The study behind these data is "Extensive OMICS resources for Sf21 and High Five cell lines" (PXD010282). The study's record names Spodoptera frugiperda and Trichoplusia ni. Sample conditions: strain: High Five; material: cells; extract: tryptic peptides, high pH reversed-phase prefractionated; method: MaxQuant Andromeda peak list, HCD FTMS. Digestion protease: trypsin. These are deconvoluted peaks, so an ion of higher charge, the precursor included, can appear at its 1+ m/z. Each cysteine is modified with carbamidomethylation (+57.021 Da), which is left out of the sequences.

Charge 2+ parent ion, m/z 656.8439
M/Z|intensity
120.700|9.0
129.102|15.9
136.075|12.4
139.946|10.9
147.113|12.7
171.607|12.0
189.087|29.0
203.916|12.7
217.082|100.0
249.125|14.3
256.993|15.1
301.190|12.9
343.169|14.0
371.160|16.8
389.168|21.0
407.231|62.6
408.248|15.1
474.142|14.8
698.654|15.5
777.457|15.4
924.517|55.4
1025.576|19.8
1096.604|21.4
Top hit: SEATFEIKPYK
Reliability: very high, 99%
PTMs: none
Molecular formula: C61H93N13O19
Share of listed intensity explained: 75%
Assigned peaks:
mz,ion
147.113,y1
407.231,y3
777.457,y6
924.517,y7
1025.576,y8
1096.604,y9
217.082,b2
389.168,b4
129.102,y1-18
371.160,b4-18
189.087,a2
249.125,internal-TF
136.075,immonium Y